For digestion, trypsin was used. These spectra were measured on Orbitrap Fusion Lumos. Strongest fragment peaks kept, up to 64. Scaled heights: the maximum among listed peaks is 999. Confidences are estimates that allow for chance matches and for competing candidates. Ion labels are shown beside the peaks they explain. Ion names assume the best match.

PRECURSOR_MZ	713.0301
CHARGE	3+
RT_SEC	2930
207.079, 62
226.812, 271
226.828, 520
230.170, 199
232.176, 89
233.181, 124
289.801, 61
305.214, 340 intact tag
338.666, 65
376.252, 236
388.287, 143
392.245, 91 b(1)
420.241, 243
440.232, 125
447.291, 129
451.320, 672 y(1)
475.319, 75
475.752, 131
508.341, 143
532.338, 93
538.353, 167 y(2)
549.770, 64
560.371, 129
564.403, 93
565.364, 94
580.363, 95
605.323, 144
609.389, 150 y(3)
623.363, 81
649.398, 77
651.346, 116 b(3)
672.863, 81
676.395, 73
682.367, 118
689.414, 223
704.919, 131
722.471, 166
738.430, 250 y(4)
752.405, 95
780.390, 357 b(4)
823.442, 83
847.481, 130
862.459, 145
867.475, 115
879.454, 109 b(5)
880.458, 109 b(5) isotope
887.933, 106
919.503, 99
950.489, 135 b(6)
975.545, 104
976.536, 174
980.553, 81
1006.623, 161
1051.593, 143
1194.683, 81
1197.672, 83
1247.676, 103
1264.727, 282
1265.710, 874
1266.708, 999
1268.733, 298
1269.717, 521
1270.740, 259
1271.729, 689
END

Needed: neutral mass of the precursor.
It comes to 2136.068 Da, via (m/z − 1.00728) × 3.

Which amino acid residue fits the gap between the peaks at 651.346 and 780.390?
The separation is 129.044, consistent with glutamate (E) at residue mass 129.043.

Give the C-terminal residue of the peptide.
Lysine [K].

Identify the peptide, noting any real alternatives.
* [TMTpro]-SMQEVAM[Oxidation]SSQEASK[TMTpro] (0.99)

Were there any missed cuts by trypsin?
No missed cleavages.

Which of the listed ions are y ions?
y1, y2, y3 and y4.